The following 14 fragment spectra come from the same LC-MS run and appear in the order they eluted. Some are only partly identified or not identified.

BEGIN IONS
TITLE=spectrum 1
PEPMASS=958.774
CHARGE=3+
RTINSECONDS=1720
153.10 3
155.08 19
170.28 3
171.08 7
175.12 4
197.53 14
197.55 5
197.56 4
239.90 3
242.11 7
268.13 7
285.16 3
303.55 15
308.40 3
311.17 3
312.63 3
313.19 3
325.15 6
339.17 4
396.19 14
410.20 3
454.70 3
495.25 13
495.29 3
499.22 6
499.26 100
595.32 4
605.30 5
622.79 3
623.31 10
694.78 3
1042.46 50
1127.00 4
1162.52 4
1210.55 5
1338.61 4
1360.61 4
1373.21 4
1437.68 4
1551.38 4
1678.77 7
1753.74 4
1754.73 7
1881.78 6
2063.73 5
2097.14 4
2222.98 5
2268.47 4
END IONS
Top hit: GPP(ox)GAVGAP(ox)GVNGAP(ox)GEAGRDGNP(ox)GSDGPP(ox)GR - unlikely
Assignments: y5 at 499.26, y11 at 1042.46, b2 at 155.08, b5 at 396.19, b6 at 495.25, b8 at 623.31, P(ox)GA internal at 242.11, b3 at 268.13, P(ox)G internal at 171.08, b4 at 325.15, b8-H2O at 605.30, PP(ox)GA internal at 339.17, y30++ at 1360.61, y1 at 175.12, a8 at 595.32, GAVG internal at 285.16

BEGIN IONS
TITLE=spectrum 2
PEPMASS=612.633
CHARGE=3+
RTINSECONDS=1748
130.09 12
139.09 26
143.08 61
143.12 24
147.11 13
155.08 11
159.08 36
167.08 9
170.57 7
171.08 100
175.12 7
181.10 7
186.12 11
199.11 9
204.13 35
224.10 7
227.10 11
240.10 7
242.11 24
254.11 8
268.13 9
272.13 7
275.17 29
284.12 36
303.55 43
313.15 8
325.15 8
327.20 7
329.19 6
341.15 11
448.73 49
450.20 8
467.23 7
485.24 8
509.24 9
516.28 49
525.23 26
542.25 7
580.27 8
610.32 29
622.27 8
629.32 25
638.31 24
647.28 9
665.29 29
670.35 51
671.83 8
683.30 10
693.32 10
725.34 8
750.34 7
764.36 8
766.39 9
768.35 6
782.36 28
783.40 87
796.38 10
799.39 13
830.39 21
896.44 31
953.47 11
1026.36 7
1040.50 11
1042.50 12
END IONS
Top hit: TGP(ox)P(ox)GPSGISGPP(ox)GP(ox)P(ox)GAAGK - possible; or TGP(ox)P(ox)GPSGISGP(ox)P(ox)GPP(ox)GAAGK - unlikely
These differ only in where the modification sits.
Assignments under the best match: y10++ at 448.73, y6 at 516.28, b2 at 159.08, GP(ox)P(ox) internal at 284.12, y2 at 204.13, y10 at 896.44, y3 at 275.17, b8-H2O at 665.29, y9-NH3 at 782.36, P(ox)P(ox)GPSG internal at 525.23, y7 at 629.32, GPS internal at 242.11, y9 at 799.39, y1 at 147.11, y1-NH3 at 130.09, y11 at 953.47, y2-H2O at 186.12, GP(ox)P(ox)G internal at 341.15, y12 at 1040.50, b9 at 796.38, b8 at 683.30, P(ox)GP internal at 268.13, b3-H2O at 254.11, P(ox)GAA internal at 313.15, GPP(ox)G internal at 325.15, GPS-H2O internal at 224.10, b3 at 272.13

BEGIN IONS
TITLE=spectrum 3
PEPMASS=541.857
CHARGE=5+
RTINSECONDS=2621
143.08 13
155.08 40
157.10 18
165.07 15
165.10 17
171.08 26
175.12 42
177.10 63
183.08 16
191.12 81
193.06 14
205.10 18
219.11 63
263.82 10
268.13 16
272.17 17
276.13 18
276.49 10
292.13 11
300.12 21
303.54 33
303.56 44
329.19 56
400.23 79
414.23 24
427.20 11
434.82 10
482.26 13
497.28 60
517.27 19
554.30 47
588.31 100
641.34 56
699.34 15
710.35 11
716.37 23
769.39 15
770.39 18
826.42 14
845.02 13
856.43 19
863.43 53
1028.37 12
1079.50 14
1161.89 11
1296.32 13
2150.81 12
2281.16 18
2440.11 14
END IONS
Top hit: none found

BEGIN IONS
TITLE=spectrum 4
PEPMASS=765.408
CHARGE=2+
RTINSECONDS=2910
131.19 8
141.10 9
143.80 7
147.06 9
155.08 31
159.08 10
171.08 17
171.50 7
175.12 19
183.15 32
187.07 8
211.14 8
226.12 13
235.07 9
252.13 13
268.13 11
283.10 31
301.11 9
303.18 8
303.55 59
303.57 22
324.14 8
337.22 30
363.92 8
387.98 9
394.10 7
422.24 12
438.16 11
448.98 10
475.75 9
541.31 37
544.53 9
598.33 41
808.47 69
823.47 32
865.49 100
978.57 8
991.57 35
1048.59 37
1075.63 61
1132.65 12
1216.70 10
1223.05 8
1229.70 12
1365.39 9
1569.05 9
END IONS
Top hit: EGNPGPLGPIGPP(ox)GVR - likely
Assignments: y9 at 865.49, y8 at 808.47, y11 at 1075.63, y6 at 598.33, y5 at 541.31, PL-CO internal at 183.15, PG internal at 155.08, b3-H2O at 283.10, y1 at 175.12, P(ox)G internal at 171.08, PGP internal at 252.13, PGPLG internal at 422.24, y13 at 1229.70, y12 at 1132.65, b5-NH3 at 438.16, GPP(ox) internal at 268.13, a2 at 159.08, b3 at 301.11, y10 at 978.57, b2 at 187.07, PL internal at 211.14

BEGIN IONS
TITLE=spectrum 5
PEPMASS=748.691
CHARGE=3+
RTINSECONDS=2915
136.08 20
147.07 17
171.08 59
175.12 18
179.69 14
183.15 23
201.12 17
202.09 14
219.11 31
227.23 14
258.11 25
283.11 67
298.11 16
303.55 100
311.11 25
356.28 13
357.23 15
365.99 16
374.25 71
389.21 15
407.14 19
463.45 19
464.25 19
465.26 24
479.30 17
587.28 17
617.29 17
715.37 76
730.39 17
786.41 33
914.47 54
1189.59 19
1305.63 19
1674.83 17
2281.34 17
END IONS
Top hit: M(ox)YGAELASVDFQQAPEDARK via the M+2 peak - probable
Assignments: y6 at 715.37, y3 at 374.25, a2 at 283.11, y8 at 914.47, y7 at 786.41, b2 at 311.11, GAE internal at 258.11, imm(Y) at 136.08, y10 at 1189.59, b6-CH4SO at 617.29, y15 at 1674.83, y3-NH3 at 357.23

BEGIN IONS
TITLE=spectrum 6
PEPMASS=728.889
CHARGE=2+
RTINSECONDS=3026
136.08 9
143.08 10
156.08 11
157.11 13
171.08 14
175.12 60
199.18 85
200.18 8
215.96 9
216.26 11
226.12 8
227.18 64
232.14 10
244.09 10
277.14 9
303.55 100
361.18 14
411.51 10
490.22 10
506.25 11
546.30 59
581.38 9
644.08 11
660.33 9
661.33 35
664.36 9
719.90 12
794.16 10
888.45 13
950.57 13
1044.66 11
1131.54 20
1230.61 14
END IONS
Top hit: LLVNENLN(deam)SNLGR - probable
Assignments: a2 at 199.18, b2 at 227.18, y1 at 175.12, y5 at 546.30, y6 at 661.33, y10 at 1131.54, y11 at 1230.61, y8 at 888.45, y1-H2O at 157.11, p-H2O++ at 719.90, NE internal at 244.09, y2 at 232.14

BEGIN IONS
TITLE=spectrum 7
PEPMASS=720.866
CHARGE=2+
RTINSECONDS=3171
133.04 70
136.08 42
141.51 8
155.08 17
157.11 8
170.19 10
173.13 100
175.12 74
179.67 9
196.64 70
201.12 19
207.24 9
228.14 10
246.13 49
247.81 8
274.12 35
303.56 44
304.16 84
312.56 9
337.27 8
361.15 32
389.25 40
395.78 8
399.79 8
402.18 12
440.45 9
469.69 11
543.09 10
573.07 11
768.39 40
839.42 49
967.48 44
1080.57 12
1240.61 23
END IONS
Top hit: TVC(cam)LQAYTDLTR - confident
Assignments: a2 at 173.13, y1 at 175.12, imm(C(cam)) at 133.04, C(cam)L-CO internal at 246.13, y7 at 839.42, y8 at 967.48, imm(Y) at 136.08, y6 at 768.39, y3 at 389.25, C(cam)L internal at 274.12, b3 at 361.15, y10 at 1240.61, b2 at 201.12, C(cam)LQ internal at 402.18, y9 at 1080.57, y1-H2O at 157.11

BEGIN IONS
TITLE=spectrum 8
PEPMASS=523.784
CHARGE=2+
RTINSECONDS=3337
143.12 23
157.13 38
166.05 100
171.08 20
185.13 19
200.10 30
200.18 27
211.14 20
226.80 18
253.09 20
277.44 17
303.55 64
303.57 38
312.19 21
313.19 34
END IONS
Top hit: IAQLPLTGSM(ox) - possible
Assignments: y1 at 166.05, a2 at 157.13, b3 at 313.19, AQ internal at 200.10, PLT internal at 312.19, LP internal at 211.14, y2 at 253.09, b2 at 185.13

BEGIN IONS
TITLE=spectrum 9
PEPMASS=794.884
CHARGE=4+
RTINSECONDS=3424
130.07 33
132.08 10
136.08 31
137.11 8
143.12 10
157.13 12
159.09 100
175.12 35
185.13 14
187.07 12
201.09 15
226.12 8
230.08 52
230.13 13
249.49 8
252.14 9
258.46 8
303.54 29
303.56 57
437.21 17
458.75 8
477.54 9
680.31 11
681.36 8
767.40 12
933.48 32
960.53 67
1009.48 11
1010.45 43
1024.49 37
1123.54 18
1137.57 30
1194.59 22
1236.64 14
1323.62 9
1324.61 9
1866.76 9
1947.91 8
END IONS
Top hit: LAVTTHGSPC(cam)LVWASSDAEALSKDQDFN(deam)R - probable
Assignments: imm(W) at 159.09, y8 at 1010.45, b10 at 1024.49, y1 at 175.12, b11 at 1137.57, y10 at 1194.59, y9 at 1123.54, y3 at 437.21, AE internal at 201.09, b12 at 1236.64, b2 at 185.13, DA internal at 187.07, a2 at 157.13, b8 at 767.40, y5 at 680.31, y11 at 1323.62

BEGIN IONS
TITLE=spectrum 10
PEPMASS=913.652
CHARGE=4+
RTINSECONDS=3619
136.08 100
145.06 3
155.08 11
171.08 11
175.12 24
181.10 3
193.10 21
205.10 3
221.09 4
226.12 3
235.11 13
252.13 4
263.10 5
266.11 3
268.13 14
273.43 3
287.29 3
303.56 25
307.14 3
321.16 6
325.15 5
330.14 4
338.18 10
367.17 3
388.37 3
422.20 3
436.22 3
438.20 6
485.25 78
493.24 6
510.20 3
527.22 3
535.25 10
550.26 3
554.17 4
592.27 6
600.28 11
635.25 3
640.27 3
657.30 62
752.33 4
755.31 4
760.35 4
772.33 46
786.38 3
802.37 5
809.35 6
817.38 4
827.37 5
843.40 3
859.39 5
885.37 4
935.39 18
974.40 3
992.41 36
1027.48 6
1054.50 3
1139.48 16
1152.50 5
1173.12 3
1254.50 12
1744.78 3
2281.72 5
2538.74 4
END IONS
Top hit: GSQGSQGPAGPP(ox)GPP(ox)GPP(ox)GPPGPSGGGYDFGYDGDFYR - unlikely; or GSQGSQGPAGPP(ox)GPP(ox)GPPGPP(ox)GPSGGGYDFGYDGDFYR - unlikely; or GSQGSQGPAGPP(ox)GPPGPP(ox)GPP(ox)GPSGGGYDFGYDGDFYR - unlikely; or GSQGSQGPAGPPGPP(ox)GPP(ox)GPP(ox)GPSGGGYDFGYDGDFYR - unlikely
These differ only in where the modification sits.
Assignments under the best match: imm(Y) at 136.08, y3 at 485.25, y5 at 657.30, y6 at 772.33, y8 at 992.41, y1 at 175.12, GY-CO internal at 193.10, y7 at 935.39, y9 at 1139.48, GPP(ox) internal at 268.13, DF-CO internal at 235.11, y10 at 1254.50, y4 at 600.28, P(ox)G internal at 171.08, GP internal at 155.08, y2 at 338.18, PP(ox)GPP(ox)G internal at 535.25, PAGPP(ox)G internal at 493.24, y2-NH3 at 321.16, P(ox)GPP(ox)G internal at 438.20, b10-H2O at 809.35, GPP(ox)G internal at 325.15, b10 at 827.37, DF internal at 263.10, b4 at 330.14, GPP internal at 252.13, b9-H2O at 752.33, y6-NH3 at 755.31, GY internal at 221.09, y5-NH3 at 640.27, PAGPP(ox) internal at 436.22, P(ox)GPPG internal at 422.20, b6-H2O at 527.22, FG internal at 205.10, y8-H2O at 974.40, GPA internal at 226.12, b2 at 145.06

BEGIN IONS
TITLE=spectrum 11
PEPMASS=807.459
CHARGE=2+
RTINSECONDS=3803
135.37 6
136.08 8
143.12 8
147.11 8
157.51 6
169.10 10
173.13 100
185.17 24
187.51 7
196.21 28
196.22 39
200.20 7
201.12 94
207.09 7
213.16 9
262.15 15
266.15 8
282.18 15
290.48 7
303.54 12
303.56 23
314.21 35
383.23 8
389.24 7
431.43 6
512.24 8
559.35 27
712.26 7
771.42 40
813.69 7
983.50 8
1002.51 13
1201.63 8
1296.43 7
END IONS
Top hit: TVIVSIETPDGIQ(deam)IK - probable
Assignments: a2 at 173.13, b2 at 201.12, y7 at 771.42, b3 at 314.21, y5 at 559.35, VI-CO internal at 185.17, VI internal at 213.16, PDGIQ(deam) internal at 512.24, y1 at 147.11, y9-H2O at 983.50, y11 at 1201.63, y3 at 389.24

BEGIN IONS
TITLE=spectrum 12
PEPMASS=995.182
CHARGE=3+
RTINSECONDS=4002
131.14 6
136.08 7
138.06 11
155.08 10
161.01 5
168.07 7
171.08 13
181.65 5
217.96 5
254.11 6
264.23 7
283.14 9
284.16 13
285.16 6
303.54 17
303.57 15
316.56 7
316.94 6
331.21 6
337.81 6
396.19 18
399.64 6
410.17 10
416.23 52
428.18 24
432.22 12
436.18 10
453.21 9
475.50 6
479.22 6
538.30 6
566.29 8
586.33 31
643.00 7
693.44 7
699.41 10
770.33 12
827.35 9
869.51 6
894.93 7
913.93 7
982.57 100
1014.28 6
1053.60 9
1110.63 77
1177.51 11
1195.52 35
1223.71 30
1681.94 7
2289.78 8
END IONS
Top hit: GPSGEP(ox)GTAGPP(ox)GTP(ox)GPQGLLGAP(ox)GILGLPGSR - unlikely
Assignments: y10 at 982.57, y12 at 1110.63, y4 at 416.23, b14 at 1195.52, y6 at 586.33, y13 at 1223.71, b5 at 428.18, P(ox)GPQ internal at 396.19, P(ox)G internal at 171.08, P(ox)GI internal at 284.16, b9 at 770.33, b14-H2O at 1177.51, y7 at 699.41, b5-H2O at 410.17, b2 at 155.08, y11 at 1053.60, P(ox)GPQG internal at 453.21, b10 at 827.35, GPQ internal at 283.14, P(ox)GPQGL internal at 566.29, y9 at 869.51, y6-NH3++ at 285.16

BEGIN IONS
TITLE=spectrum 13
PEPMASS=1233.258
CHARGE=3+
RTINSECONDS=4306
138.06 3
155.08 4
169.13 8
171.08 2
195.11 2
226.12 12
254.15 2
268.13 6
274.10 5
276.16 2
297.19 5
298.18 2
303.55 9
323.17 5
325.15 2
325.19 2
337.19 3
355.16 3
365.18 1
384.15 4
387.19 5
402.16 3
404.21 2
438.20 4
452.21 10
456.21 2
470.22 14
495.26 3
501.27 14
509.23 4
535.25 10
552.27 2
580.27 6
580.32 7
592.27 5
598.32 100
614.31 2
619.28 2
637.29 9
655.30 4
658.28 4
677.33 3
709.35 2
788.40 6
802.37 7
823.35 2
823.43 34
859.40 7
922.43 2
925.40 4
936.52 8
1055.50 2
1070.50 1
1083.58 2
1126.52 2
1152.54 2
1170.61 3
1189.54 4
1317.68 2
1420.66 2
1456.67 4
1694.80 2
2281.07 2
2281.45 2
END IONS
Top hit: TGDAGPVGPP(ox)GP(ox)PGPP(ox)GP(ox)PGPPSGGFDFSFLPQPPQEK - unlikely; or TGDAGPVGP(ox)PGPP(ox)GPP(ox)GP(ox)PGPPSGGFDFSFLPQPPQEK - unlikely; or TGDAGPVGP(ox)PGP(ox)PGPP(ox)GPP(ox)GPPSGGFDFSFLPQPPQEK - unlikely
These differ only in where the modification sits.
Assignments under the best match: y5 at 598.32, y7 at 823.43, y4 at 501.27, PQ internal at 226.12, PPQE internal at 452.21, PP(ox)GP(ox)PG internal at 535.25, b8-H2O at 637.29, y8 at 936.52, GPP(ox) internal at 268.13, b7-H2O at 580.27, PQP internal at 323.17, b3 at 274.10, y3-NH3 at 387.19, GP internal at 155.08, b14 at 1189.54, b17 at 1456.67, P(ox)GP(ox)PG internal at 438.20, b5-H2O at 384.15, b8 at 655.30, b5 at 402.16, y10 at 1170.61, PQE internal at 355.16, PQPPQE internal at 677.33, FSFL internal at 495.26, b11 at 922.43, AGPV internal at 325.19, y2 at 276.16, y11 at 1317.68, GPP(ox)G internal at 325.15, y9 at 1083.58, PP internal at 195.11, GPV internal at 254.15, y6-NH3 at 709.35, P(ox)G internal at 171.08, y3 at 404.21, P(ox)PGP internal at 365.18

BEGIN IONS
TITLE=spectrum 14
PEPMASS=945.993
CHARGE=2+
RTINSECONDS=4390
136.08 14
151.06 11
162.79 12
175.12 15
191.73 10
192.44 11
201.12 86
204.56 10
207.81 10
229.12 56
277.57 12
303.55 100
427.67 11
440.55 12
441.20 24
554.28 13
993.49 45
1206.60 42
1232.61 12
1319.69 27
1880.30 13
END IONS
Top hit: DIETIINVFH(cam)QYSVR - unlikely; or DLETIINVFH(cam)QYSVR - unlikely
Mass alone cannot separate the I and L versions.
Assignments under the best match: a2 at 201.12, b2 at 229.12, y7 at 993.49, y9 at 1206.60, y10 at 1319.69, b4-H2O at 441.20, y1 at 175.12, imm(Y) at 136.08, b5-H2O at 554.28

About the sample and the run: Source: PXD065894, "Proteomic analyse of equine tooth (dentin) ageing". The specimen is from Equus caballus. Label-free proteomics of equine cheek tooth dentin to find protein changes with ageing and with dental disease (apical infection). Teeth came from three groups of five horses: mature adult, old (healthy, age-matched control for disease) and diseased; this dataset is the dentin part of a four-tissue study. Conditions of this sample: material: dentin. The enzyme used for digestion was trypsin. Acquired on Q Exactive HF.